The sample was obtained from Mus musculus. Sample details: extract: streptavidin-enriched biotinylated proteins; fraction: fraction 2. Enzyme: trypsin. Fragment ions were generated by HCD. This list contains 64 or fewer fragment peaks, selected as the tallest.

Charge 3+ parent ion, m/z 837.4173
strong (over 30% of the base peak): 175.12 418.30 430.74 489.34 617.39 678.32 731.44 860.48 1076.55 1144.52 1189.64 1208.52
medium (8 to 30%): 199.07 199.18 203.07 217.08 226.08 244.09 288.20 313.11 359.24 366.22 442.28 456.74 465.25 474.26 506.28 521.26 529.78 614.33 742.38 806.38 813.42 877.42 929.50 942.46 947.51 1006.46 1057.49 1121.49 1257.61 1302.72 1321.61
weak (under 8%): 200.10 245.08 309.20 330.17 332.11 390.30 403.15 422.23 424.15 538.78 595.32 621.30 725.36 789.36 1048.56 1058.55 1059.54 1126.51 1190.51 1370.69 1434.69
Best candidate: [TMTpro]-IAQNESELISDEAQGDM[Oxidation]ALR
Confidence in the match: 99%
Mods: a TMTpro tag on the N-terminus and oxidation on M17 | Theoretical neutral mass: 2509.2291 Da | Matched intensity: 84% | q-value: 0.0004 | From protein: Unconventional myosin-VI (Myo6, Q64331) | Neutral mass: 2509.230 Da
Interpreted peaks: 175.12 = y1, 199.07 = internal ES-H2O, 200.10 = internal AQ, 203.07 = internal SD, 217.08 = internal ES, 226.08 = internal NE-H2O, 244.09 = internal NE, 245.08 = internal DE, 288.20 = y2, 330.17 = internal SEL, 332.11 = internal SDE, 359.24 = y3, 390.30 = a1, 403.15 = internal SDEA, 418.30 = b1, 442.28 = y4-CH4SO, 489.34 = b2, 506.28 = y4, 614.33 = y6-CH4SO, 617.39 = b3, 621.30 = y5, 678.32 = y6, 731.44 = b4, 742.38 = y7-CH4SO, 789.36 = y7-NH3, 806.38 = y7, 813.42 = y8-CH4SO, 860.48 = b5, 877.42 = y8, 929.50 = b6-H2O, 942.46 = y9-CH4SO, 947.51 = b6, 1006.46 = y9, 1048.56 = a7, 1057.49 = y10-CH4SO, 1058.55 = b7-H2O, 1059.54 = b7-H2O iso1, 1076.55 = b7, 1121.49 = y10, 1144.52 = y11-CH4SO, 1189.64 = b8, 1190.51 = y11-H2O, 1208.52 = y11, 1257.61 = y12-CH4SO, 1302.72 = b9, 1321.61 = y12, 1370.69 = y13-CH4SO, 1434.69 = y13